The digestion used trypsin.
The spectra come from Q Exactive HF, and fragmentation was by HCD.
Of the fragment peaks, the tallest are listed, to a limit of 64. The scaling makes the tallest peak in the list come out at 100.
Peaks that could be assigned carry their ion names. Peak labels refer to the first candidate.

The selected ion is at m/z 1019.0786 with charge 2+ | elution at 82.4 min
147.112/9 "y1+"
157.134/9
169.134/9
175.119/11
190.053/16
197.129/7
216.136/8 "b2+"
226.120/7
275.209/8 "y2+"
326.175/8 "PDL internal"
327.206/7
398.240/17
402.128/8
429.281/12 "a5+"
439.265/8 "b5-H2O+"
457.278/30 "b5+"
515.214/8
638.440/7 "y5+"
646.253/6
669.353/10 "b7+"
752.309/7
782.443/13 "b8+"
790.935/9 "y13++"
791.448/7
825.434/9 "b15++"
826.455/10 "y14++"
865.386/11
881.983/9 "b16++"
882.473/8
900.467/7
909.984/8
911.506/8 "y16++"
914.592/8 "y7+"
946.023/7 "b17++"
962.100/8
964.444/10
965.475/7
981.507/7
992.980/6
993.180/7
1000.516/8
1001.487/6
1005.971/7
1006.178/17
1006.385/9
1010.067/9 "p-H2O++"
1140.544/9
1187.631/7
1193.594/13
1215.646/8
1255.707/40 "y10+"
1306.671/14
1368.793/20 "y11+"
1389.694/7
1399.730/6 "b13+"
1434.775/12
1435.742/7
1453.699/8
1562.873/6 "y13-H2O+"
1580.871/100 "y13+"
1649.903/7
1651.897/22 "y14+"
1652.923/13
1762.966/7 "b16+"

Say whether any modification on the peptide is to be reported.
No reportable modification.

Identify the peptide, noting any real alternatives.
SKGLAPDLPEDLYHLIKK - 0.99

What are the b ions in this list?
b2, b5, b7, b8, b13, b15, b16 and b17.